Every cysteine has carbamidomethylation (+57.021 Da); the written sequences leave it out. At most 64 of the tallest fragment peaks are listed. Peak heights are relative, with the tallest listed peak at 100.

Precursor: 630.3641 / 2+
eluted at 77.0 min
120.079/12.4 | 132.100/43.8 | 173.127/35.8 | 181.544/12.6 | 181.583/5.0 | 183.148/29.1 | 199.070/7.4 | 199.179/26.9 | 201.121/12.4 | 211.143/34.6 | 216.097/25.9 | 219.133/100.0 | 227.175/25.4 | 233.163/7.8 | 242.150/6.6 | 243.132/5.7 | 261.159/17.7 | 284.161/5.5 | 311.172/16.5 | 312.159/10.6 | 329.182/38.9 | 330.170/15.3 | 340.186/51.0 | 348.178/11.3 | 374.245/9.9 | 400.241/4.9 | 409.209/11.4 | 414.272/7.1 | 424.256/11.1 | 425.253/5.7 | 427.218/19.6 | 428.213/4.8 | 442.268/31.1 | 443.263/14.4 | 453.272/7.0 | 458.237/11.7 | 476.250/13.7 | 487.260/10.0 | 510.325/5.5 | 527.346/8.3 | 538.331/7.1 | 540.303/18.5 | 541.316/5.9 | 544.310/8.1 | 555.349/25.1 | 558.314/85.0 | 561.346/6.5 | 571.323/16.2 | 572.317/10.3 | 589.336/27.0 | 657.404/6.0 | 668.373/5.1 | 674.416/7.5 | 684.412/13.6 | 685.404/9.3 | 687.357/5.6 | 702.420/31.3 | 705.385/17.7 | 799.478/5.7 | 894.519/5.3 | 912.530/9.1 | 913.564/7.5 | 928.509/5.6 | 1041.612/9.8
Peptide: ILSQLFPLESI (near certain)
Modified residues: none | Chemical formula: C60H98N12O17 | Calculated monoisotopic mass: 1258.7173 Da | Explained intensity: 73% | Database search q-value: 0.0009 | Measured neutral mass: 1258.714 Da
Peaks accounted for: 219.13 is y2+ | 558.31 is y5+ | 340.19 is internal PLE | 132.10 is y1+ | 329.18 is internal LSQ | 211.14 is internal PL | 702.42 is b6+ | 442.27 is b4+ | 183.15 is internal PL-CO | 199.18 is a2+ | 216.10 is internal SQ | 227.18 is b2+ | 555.35 is b5+ | 427.22 is internal PLES | 540.30 is y5-H2O+ | 261.16 is internal LF | 705.39 is y6+ | 311.17 is internal LSQ-H2O | 330.17 is y3-H2O+ | 476.25 is internal SQLF | 684.41 is b6-H2O+ | 120.08 is imm(F) | 201.12 is y2-H2O+ | 348.18 is y3+ | 424.26 is b4-H2O+ | 487.26 is internal FPLE | 1041.61 is b9+ | 685.40 is b6-NH3+ | 538.33 is b5-NH3+ | 414.27 is a4+ | 242.15 is internal QL | 799.48 is b7+ | 687.36 is y6-H2O+ | 928.51 is y8-H2O+

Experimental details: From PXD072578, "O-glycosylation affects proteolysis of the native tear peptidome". The sample comes from Homo sapiens. Endogenous (native) tear fluid peptides were profiled to characterise circulating O-glycopeptides and how O-glycan proximity affects proteolytic cleavage. Tear fluid from two individual donors and one pooled sample was analysed label-free without enzymatic digestion. Sample conditions: material: tear fluid; extract: endogenous peptides (10 kDa filtrate). The analysis was done without digesting the sample with a protease. The instrument in this experiment was Orbitrap Eclipse; ions were fragmented by HCD.